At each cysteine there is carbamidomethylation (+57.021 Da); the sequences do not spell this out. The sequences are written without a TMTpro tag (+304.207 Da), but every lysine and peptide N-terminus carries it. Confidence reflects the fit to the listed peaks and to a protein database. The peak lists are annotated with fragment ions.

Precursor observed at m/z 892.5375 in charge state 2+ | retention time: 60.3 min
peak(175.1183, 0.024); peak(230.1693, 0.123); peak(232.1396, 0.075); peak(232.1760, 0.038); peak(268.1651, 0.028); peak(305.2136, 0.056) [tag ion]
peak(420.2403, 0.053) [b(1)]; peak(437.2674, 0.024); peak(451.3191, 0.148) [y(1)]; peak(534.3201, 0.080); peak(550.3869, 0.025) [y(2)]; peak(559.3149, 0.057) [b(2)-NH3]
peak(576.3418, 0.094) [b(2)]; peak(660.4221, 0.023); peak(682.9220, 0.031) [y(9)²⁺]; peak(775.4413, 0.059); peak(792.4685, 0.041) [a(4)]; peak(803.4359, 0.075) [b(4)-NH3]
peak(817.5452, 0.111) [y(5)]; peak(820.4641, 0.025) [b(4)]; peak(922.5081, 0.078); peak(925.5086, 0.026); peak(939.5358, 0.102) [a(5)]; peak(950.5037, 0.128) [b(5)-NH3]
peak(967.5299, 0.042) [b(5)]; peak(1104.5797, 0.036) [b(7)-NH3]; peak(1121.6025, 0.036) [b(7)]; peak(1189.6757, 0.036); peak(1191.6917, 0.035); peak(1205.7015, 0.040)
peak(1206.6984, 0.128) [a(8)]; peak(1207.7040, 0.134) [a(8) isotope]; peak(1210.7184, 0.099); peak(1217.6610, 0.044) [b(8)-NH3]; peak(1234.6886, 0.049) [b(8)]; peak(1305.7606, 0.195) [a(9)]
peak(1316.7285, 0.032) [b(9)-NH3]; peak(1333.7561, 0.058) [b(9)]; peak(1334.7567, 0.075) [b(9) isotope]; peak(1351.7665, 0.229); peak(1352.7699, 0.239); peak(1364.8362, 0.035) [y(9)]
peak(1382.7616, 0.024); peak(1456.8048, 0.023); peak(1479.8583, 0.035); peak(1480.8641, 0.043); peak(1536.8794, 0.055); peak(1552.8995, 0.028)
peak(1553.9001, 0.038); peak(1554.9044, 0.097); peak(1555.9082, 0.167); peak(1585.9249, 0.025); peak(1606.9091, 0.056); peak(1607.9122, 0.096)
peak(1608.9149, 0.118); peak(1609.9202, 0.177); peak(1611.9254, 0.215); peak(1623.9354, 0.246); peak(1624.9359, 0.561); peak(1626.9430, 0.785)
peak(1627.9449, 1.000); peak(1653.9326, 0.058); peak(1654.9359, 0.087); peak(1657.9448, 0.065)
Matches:
  DRPFFPGLVK | 99%
Elemental formula: C73[13C]14H136N16[15N]4O19; Calculated monoisotopic mass: 1783.0642 Da; Error: -2.1 ppm; Intensity explained: 26%; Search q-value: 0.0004; Precursor neutral mass: 1783.060 Da; Residues whose order the peaks leave open: P3-F4, P6-G7

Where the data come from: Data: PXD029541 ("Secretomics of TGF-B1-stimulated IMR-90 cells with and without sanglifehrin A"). This sample is of Homo sapiens origin. Sample conditions: strain: IMR-90; material: lung fibroblast culture supernatant (secretome); method: TMT multiplexed, Orbitrap Fusion Lumos; extract: tryptic peptides. Digestion protease: trypsin.